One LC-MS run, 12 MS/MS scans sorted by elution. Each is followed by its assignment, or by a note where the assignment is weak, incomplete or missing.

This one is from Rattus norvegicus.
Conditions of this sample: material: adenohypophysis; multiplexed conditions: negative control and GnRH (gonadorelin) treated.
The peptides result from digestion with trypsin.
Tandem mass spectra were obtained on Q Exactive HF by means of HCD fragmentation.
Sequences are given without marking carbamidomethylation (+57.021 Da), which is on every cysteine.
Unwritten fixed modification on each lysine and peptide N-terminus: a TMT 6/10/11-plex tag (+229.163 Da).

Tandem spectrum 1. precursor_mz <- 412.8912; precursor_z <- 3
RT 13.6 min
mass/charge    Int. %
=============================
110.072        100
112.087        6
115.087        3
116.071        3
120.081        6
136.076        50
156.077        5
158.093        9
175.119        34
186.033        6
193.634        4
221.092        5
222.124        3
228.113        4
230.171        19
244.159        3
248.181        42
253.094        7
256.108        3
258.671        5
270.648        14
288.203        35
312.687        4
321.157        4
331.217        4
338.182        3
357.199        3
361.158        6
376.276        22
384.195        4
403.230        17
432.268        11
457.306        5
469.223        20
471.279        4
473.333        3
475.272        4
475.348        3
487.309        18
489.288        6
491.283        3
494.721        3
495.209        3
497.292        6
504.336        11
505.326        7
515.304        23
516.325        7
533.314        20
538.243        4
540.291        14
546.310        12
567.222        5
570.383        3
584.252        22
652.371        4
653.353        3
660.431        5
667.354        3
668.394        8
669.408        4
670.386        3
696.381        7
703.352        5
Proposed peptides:
#1 TTTYHDLR as its M+1 isotope (0.99)
Monoisotopic mass: 1234.6509 Da
Stretches of unproven order: none
Ion assignments: 175.119 is y(1); 288.203 is y(2); 403.230 is y(3); 540.291 is y(4); 270.648 is y(4)++; 703.352 is y(5); 331.217 is b(1); 432.268 is b(2); 533.314 is b(3); 696.381 is b(4); 158.093 is y(1)-NH3; 515.304 is b(3)-H2O; 253.094 is internal HD; 110.072 is imm H; 112.087 is imm R-NH3; 136.076 is imm Y; 230.171 is cleaved tag

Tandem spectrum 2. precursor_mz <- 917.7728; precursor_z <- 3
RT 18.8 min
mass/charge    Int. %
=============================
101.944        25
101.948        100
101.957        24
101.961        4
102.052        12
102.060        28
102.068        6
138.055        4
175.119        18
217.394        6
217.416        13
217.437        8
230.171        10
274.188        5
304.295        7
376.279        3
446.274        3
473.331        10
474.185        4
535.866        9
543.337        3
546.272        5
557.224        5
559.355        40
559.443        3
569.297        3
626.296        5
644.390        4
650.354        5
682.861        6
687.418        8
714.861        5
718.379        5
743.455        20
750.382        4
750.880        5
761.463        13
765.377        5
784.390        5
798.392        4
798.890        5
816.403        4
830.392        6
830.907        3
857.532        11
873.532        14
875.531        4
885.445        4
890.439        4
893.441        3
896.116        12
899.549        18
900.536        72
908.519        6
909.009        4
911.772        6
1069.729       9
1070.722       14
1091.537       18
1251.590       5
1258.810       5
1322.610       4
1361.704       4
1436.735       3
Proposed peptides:
#1 KENCM[Oxidation]YQACPTQDCNK as its M+1 isotope (0.85)
#2 anything else (0.15)
Monoisotopic mass: 2749.2901 Da
Stretches of unproven order: K1-M5, Y6-Q7, P10-T11, C14-N15
Ion assignments: 376.279 is y(1); 650.354 is y(3); 765.377 is y(4); 893.441 is y(5); 1091.537 is y(7); 546.272 is y(7)++; 1251.590 is y(8); 626.296 is y(8)++; 1322.610 is y(9); 569.297 is b(5)++; 714.861 is b(7)++; 750.382 is b(8)++; 830.392 is b(9)++; 559.443 is a(1); 896.116 is prec-CH4SO+++; 911.772 is prec-NH3+++; 230.171 is cleaved tag; 750.880 is b(8)++ isotope

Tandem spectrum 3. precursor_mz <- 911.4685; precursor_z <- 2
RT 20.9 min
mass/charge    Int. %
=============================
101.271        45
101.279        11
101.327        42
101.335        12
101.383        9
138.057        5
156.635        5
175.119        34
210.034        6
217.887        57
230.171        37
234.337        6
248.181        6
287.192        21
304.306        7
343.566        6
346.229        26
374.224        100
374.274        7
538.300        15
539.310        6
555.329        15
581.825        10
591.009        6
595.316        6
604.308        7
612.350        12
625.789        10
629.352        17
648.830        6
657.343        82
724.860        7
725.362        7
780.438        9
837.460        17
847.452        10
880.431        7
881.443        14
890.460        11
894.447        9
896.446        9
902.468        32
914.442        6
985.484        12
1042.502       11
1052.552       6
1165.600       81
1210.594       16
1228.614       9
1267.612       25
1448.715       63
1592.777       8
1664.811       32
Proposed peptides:
#1 GSPGEP[Oxidation]GSAGPAGPP[Oxidation]GLR (0.70)
#2 anything else (0.30)
Ion assignments: 175.119 is y(1); 555.329 is y(5); 612.350 is y(6); 780.438 is y(8); 837.460 is y(9); 1052.552 is y(12); 1165.600 is y(13); 1448.715 is y(16); 724.860 is y(16)++; 287.192 is b(1); 374.224 is b(2); 657.343 is b(5); 914.442 is b(8); 985.484 is b(9); 1042.502 is b(10); 1210.594 is b(12); 1267.612 is b(13); 538.300 is y(5)-NH3; 595.316 is y(6)-NH3; 346.229 is a(2); 629.352 is a(5); 902.468 is prec-H2O++; 230.171 is cleaved tag; 725.362 is y(16)++ isotope

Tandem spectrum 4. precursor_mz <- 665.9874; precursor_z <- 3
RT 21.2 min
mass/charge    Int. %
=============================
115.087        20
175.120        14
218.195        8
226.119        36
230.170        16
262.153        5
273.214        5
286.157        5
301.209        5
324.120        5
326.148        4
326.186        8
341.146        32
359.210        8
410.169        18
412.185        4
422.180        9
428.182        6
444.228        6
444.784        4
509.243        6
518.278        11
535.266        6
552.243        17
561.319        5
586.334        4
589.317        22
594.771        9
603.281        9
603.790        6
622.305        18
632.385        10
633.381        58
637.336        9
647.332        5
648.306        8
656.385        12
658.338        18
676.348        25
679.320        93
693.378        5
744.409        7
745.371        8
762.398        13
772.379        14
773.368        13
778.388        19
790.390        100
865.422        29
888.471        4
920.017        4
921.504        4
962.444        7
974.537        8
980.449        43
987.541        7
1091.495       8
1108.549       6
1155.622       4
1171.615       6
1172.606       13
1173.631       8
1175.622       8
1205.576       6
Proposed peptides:
#1 NSSASNPQDSVGSLCSR as its M+1 isotope (0.99)
Monoisotopic mass: 1993.9326 Da
Stretches of unproven order: N1-S3, P7-Q8
Ion assignments: 175.120 is y(1); 262.153 is y(2); 422.180 is y(3); 535.266 is y(4); 622.305 is y(5); 679.320 is y(6); 778.388 is y(7); 865.422 is y(8); 980.449 is y(9); 603.281 is y(11)++; 518.278 is b(3); 589.317 is b(4); 676.348 is b(5); 790.390 is b(6); 962.444 is y(9)-H2O; 594.771 is y(11)-NH3++; 658.338 is b(5)-H2O; 772.379 is b(6)-H2O; 773.368 is b(6)-NH3; 561.319 is a(4); 762.398 is a(6); 226.119 is internal PQ; 341.146 is internal PQD; 230.170 is cleaved tag

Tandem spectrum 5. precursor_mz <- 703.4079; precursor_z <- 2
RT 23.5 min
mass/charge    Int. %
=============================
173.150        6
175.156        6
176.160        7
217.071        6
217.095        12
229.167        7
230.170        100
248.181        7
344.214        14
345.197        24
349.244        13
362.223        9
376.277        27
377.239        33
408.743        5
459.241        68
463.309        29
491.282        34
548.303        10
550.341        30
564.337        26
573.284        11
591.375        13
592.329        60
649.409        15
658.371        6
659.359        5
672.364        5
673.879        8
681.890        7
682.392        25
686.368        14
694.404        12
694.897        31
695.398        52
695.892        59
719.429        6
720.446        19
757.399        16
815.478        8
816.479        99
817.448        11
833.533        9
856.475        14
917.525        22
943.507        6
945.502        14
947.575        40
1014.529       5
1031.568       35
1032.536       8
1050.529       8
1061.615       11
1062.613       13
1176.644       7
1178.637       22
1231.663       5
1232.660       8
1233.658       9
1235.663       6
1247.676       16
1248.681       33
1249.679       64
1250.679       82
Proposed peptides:
#1 NN[Deamidated]NLAVSSK (0.85)
#2 N[Deamidated]NNLAVSSK (0.15)
Monoisotopic mass: 1404.7978 Da
Mass error: +2.4 ppm
Stretches of unproven order: none
Ion assignments (top candidate): 376.277 is y(1); 463.309 is y(2); 550.341 is y(3); 649.409 is y(4); 720.446 is y(5); 833.533 is y(6); 947.575 is y(7); 344.214 is b(1); 459.241 is b(2); 573.284 is b(3); 686.368 is b(4); 757.399 is b(5); 856.475 is b(6); 943.507 is b(7); 658.371 is a(4); 694.404 is prec-H2O++; 694.897 is prec-NH3++; 230.170 is cleaved tag; 695.398 is prec-NH3++ isotope

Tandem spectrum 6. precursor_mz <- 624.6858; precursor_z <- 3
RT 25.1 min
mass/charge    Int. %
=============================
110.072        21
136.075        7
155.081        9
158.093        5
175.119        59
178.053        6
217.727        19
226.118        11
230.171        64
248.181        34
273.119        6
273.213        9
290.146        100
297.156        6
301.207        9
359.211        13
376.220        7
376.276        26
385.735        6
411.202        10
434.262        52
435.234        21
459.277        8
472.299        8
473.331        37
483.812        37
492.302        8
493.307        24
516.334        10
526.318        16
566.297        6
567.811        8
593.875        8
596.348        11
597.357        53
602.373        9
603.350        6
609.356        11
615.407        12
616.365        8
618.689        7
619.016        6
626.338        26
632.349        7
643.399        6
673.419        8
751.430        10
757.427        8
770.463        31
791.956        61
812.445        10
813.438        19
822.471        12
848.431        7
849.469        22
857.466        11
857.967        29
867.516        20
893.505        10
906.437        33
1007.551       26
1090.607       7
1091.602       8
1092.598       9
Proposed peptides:
#1 EIHKPGYLAN[Deamidated]DR (0.99)
Monoisotopic mass: 1871.0307 Da
Mass error: +2.6 ppm
Stretches of unproven order: P5-N10
Ion assignments: 175.119 is y(1); 290.146 is y(2); 906.437 is y(8); 632.349 is y(9)++; 757.427 is y(11)++; 359.211 is b(1); 472.299 is b(2); 609.356 is b(3); 483.812 is b(4)++; 791.956 is b(10)++; 849.469 is b(11)++; 158.093 is y(1)-NH3; 273.119 is y(2)-NH3; 618.689 is prec-H2O+++; 619.016 is prec-NH3+++; 110.072 is imm H; 136.075 is imm Y; 230.171 is cleaved tag

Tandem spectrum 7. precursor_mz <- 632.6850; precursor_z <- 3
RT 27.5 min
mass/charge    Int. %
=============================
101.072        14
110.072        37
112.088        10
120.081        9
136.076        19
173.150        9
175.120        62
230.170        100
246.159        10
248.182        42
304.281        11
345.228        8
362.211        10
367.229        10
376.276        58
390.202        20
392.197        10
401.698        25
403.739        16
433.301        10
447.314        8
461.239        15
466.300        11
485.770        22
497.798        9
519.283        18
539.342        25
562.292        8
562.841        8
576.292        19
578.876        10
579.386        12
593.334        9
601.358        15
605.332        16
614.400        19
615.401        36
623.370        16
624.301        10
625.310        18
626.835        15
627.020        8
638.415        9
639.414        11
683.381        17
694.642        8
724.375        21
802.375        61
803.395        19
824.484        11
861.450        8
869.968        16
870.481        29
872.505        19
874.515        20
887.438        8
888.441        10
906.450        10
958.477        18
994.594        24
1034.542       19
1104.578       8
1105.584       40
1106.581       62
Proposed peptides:
#1 HVLSGTLGVPEHTYR as its M+1 isotope (0.99)
Monoisotopic mass: 1894.0264 Da
Stretches of unproven order: S4-T6, P10-E11, H12-Y14
Ion assignments: 175.120 is y(1); 576.292 is y(4); 401.698 is y(6)++; 958.477 is y(8); 367.229 is b(1); 466.300 is b(2); 579.386 is b(3); 824.484 is b(6); 994.594 is b(8); 497.798 is b(8)++; 403.739 is b(6)-H2O++; 110.072 is imm H; 112.088 is imm R-NH3; 136.076 is imm Y; 230.170 is cleaved tag

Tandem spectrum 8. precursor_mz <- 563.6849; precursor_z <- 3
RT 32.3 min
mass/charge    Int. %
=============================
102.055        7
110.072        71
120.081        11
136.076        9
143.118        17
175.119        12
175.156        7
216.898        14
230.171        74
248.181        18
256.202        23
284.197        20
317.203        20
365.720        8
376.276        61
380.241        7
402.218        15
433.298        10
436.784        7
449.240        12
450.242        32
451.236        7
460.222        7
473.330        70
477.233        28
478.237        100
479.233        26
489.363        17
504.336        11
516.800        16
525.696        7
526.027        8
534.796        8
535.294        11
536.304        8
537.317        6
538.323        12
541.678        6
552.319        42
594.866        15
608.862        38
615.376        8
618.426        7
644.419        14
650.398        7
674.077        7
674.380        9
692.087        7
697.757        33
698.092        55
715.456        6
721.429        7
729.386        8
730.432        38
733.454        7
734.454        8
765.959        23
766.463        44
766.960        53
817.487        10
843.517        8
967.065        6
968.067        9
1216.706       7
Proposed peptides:
#1 GDKLCAIPK (0.99)
Monoisotopic mass: 1688.0263 Da
Mass error: +3.9 ppm
Stretches of unproven order: G1-D2
Ion assignments: 376.276 is y(1); 473.330 is y(2); 817.487 is y(5); 644.419 is y(7)++; 402.218 is b(2); 380.241 is b(3)++; 436.784 is b(4)++; 516.800 is b(5)++; 552.319 is b(6)++; 1216.706 is b(7); 608.862 is b(7)++; 230.171 is cleaved tag

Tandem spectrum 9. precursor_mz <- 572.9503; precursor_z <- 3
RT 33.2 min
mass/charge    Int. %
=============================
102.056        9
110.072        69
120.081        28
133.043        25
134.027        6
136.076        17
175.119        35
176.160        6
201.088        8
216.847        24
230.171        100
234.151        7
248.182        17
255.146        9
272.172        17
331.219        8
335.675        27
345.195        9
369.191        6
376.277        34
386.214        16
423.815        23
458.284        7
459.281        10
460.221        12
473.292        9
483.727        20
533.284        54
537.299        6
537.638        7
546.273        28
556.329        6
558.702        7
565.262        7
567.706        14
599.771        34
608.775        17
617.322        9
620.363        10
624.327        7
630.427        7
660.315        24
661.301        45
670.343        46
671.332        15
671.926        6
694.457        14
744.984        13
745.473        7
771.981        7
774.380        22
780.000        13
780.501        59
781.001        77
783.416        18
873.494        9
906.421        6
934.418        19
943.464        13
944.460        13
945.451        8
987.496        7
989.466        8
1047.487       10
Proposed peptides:
#1 DSNN[Deamidated]LCLHFNPR (0.95)
Monoisotopic mass: 1715.8252 Da
Mass error: +2.2 ppm
Stretches of unproven order: S2-N3
Ion assignments: 175.119 is y(1); 272.172 is y(2); 386.214 is y(3); 533.284 is y(4); 670.343 is y(5); 335.675 is y(5)++; 783.416 is y(6); 943.464 is y(7); 345.195 is b(1); 546.273 is b(3); 661.301 is b(4); 774.380 is b(5); 934.418 is b(6); 1047.487 is b(7); 255.146 is y(2)-NH3; 369.191 is y(3)-NH3; 906.421 is a(6); 110.072 is imm H; 120.081 is imm F; 133.043 is imm C(cam); 230.171 is cleaved tag; 944.460 is y(7) isotope

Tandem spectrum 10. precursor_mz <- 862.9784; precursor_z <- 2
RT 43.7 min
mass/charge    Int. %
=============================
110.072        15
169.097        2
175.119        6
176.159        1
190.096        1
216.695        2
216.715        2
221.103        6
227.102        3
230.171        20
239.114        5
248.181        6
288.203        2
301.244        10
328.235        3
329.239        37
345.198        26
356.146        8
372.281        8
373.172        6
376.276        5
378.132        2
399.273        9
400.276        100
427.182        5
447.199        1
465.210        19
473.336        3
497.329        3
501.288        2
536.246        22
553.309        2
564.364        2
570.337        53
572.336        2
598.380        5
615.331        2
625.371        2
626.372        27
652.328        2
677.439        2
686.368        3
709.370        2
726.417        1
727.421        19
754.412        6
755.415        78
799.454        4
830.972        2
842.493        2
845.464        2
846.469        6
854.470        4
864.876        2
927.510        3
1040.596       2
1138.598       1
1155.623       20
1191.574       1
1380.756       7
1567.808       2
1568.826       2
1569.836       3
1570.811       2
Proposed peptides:
#1 N[Deamidated]GVNALQLDPALNR (0.98)
Monoisotopic mass: 1723.9420 Da
Mass error: +0.2 ppm
Stretches of unproven order: G2-V3, P10-N13
Ion assignments: 175.119 is y(1); 570.337 is y(5); 1380.756 is y(13); 345.198 is b(1); 501.288 is b(3); 615.331 is b(4); 686.368 is b(5); 799.454 is b(6); 927.510 is b(7); 1040.596 is b(8); 1155.623 is b(9); 553.309 is y(5)-NH3; 1138.598 is b(9)-NH3; 854.470 is prec-NH3++; 230.171 is cleaved tag

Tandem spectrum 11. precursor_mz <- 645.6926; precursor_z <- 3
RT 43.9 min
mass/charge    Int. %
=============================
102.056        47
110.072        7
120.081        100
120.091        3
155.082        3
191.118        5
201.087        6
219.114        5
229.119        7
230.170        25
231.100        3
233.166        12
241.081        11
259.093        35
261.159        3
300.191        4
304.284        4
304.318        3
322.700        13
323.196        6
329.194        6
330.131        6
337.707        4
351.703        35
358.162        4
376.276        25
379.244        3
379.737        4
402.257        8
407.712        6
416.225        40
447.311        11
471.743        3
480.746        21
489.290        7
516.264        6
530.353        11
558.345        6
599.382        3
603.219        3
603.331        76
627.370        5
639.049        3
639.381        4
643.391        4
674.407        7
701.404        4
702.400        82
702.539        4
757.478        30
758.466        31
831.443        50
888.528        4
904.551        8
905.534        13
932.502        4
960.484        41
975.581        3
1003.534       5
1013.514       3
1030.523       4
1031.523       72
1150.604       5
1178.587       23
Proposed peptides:
#1 TASNVEEAFINT[Dehydrated]AK (0.90)
Monoisotopic mass: 1934.0515 Da
Mass error: +2.3 ppm
Stretches of unproven order: T1-A2
Ion assignments: 376.276 is y(1); 447.311 is y(2); 530.353 is y(3); 322.700 is y(4)++; 757.478 is y(5); 379.244 is y(5)++; 904.551 is y(6); 975.581 is y(7); 402.257 is b(2); 489.290 is b(3); 603.331 is b(4); 702.400 is b(5); 831.443 is b(6); 960.484 is b(7); 1031.523 is b(8); 1178.587 is b(9); 627.370 is y(4)-NH3; 1013.514 is b(8)-H2O; 674.407 is a(5); 1003.534 is a(8); 1150.604 is a(9); 155.082 is internal T[Dehydrated]A; 191.118 is internal AF-CO; 201.087 is internal EA; 219.114 is internal AF; 229.119 is internal VE; 231.100 is internal EE-CO; 233.166 is internal FI-CO; 241.081 is internal EE-H2O; 259.093 is internal EE; 261.159 is internal FI; 330.131 is internal EEA; 358.162 is internal VEE; 102.056 is imm E; 120.081 is imm F; 230.170 is cleaved tag

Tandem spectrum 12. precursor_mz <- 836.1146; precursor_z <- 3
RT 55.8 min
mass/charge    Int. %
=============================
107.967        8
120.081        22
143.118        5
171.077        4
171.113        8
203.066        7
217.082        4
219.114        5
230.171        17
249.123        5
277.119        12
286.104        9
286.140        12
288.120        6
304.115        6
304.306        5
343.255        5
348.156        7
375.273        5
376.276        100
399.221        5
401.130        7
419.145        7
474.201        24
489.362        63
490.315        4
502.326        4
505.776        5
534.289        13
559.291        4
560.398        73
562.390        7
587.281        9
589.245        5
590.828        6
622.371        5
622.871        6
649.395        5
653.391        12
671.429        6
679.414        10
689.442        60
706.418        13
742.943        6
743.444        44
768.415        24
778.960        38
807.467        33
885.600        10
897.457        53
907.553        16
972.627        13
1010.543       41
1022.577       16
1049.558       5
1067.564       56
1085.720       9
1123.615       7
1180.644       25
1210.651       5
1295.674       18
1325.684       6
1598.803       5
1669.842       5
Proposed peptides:
#1 FLYDELGLDSTDAFEALK as its M+1 isotope (0.99)
Monoisotopic mass: 2504.3092 Da
Stretches of unproven order: F1-Y3, A13-F14
Ion assignments: 376.276 is y(1); 489.362 is y(2); 560.398 is y(3); 689.442 is y(4); 907.553 is y(6); 1022.577 is y(7); 1123.615 is y(8); 1210.651 is y(9); 1325.684 is y(10); 653.391 is b(3); 768.415 is b(4); 897.457 is b(5); 1010.543 is b(6); 1067.564 is b(7); 1180.644 is b(8); 1295.674 is b(9); 671.429 is y(4)-H2O; 1049.558 is b(7)-H2O; 143.118 is internal LG-CO; 171.113 is internal LG; 203.066 is internal DS; 217.082 is internal TD; 219.114 is internal AF; 249.123 is internal FE-CO; 277.119 is internal FE; 286.104 is internal DST-H2O; 286.140 is internal GLD; 288.120 is internal TDA; 304.115 is internal DST; 348.156 is internal AFE; 419.145 is internal DSTD; 120.081 is imm F; 230.171 is cleaved tag